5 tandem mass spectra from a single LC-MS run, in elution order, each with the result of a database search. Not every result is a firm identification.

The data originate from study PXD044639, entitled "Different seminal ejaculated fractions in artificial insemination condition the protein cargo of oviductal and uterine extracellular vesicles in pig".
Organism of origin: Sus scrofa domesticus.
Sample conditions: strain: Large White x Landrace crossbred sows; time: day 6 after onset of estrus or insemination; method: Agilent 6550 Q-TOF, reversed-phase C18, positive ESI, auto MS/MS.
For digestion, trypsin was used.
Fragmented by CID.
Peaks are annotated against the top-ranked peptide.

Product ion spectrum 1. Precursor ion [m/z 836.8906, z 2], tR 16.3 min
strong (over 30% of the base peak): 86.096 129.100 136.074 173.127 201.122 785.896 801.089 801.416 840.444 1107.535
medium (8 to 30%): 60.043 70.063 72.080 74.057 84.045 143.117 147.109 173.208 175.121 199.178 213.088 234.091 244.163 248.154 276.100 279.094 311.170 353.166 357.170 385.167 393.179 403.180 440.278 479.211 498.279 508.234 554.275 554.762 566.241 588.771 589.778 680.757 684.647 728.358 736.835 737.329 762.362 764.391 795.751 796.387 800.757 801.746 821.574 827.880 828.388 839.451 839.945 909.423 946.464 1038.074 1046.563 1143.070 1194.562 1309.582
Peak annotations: y1 = 175.121 | y6 = 762.362 | y7 = 909.423 | y9 = 1107.535 | y9²⁺ = 554.275 | y10 = 1194.562 | y11 = 1309.582 | y12²⁺ = 736.835 | b2 = 201.122 | b4 = 479.211 | b5 = 566.241 | y10-H2O²⁺ = 588.771 | a2 = 173.127 | prec-H2O²⁺ = 827.880 | prec-NH3²⁺ = 828.388 | immonium P = 70.063 | immonium E-H2O = 84.045 | immonium L/I = 86.096 | immonium Y = 136.074
Peptide matches: {"SLYDSPTFTEDLER": "confident, 99%"}
Modified residues: none | Precursor error: +2.3 ppm | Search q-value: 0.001

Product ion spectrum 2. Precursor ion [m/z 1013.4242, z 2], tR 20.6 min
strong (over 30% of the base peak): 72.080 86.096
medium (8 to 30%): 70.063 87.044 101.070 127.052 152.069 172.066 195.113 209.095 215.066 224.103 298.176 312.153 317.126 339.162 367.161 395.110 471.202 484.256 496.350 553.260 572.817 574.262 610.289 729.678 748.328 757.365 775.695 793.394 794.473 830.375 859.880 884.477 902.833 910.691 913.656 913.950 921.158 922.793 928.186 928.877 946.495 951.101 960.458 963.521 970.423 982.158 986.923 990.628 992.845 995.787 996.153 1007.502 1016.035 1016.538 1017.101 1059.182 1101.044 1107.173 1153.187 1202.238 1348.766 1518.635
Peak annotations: y5 = 610.289 | y6 = 757.365 | y13-NH3 = 1518.635 | immonium L/I = 86.096
Peptide matches: {"LDFDSDEDFNAFFNSSR": "possible, 60%"}

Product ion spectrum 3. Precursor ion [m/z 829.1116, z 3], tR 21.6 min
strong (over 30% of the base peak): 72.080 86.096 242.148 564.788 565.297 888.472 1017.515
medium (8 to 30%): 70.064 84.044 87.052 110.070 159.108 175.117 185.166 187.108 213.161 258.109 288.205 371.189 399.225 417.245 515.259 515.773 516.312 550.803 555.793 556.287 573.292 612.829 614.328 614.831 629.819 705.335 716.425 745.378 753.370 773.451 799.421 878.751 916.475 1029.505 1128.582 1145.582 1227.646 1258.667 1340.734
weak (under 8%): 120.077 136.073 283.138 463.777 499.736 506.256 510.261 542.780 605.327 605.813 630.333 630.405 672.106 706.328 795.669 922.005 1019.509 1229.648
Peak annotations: y1 = 175.117 | y2 = 288.205 | y3 = 417.245 | y4 = 516.312 | y6 = 716.425 | y7 = 773.451 | b2 = 187.108 | b6 = 705.335 | b9 = 1029.505 | b9²⁺ = 515.259 | b10 = 1128.582 | b10²⁺ = 564.788 | b11 = 1227.646 | b11²⁺ = 614.328 | b12 = 1340.734 | b14²⁺ = 799.421 | b9-H2O²⁺ = 506.256 | b10-H2O²⁺ = 555.793 | b10-NH3²⁺ = 556.287 | b11-H2O²⁺ = 605.327 | b11-NH3²⁺ = 605.813 | int. VI-CO = 185.166 | int. VI = 213.161 | int. IQ = 242.148 | int. QE = 258.109 | int. IQE = 371.189 | immonium P = 70.064 | immonium V = 72.080 | immonium E-H2O = 84.044 | immonium L/I = 86.096 | immonium H = 110.070 | immonium Y = 136.073 | b11²⁺+i = 614.831
Peptide matches: {"SVYAHFPINVVIQENGSLVEIR at M+1": "probable, 90%"}
Modified residues: none

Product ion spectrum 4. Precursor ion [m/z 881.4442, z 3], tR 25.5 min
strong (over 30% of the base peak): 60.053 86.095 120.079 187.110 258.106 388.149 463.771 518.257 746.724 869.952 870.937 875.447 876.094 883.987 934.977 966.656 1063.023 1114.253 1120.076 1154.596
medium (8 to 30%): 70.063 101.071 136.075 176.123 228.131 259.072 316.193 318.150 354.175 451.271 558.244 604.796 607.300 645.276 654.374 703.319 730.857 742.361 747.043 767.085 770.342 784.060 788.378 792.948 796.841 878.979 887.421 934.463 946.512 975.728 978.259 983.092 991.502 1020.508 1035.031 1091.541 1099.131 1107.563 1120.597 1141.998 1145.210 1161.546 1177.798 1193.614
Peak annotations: y9 = 1020.508 | y10 = 1107.563 | y16²⁺ = 869.952 | y17²⁺ = 934.463 | y20²⁺ = 1063.023 | b2 = 258.106 | b4 = 518.257 | b3-NH3 = 388.149 | b5-NH3 = 558.244 | b6-NH3 = 645.276 | b8-NH3 = 887.421 | a1 = 101.071 | prec-H2O³⁺ = 875.447 | immonium L/I = 86.095 | immonium F = 120.079
Peptide matches: {"QEFLGSLEGFVNTLSSAEESLKEK": "probable, 90%"}
Modified residues: none | Precursor error: -0.6 ppm | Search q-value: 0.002

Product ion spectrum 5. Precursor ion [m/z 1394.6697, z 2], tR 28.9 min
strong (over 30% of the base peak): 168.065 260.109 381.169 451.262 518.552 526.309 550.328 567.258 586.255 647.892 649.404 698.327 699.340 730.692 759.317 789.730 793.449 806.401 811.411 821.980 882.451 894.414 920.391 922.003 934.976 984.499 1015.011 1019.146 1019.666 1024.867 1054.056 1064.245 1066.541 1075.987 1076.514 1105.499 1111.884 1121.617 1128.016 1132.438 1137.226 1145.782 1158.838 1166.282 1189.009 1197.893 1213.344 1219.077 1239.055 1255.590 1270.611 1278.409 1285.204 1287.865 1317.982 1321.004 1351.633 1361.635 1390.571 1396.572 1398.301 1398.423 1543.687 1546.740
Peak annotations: y3 = 451.262 | y4 = 550.328 | y5 = 649.404 | b7 = 698.327 | b8 = 811.411 | b9 = 882.451 | b4-H2O = 381.169 | b15-NH3 = 1543.687
Peptide matches: {"[Gln->pyro-Glu]-QTSVADLLASFNDQSTSDYLVVYLR": "probable, 90%"}
Modified residues: cyclisation to pyroglutamate on the N-terminus | Precursor error: -12.7 ppm | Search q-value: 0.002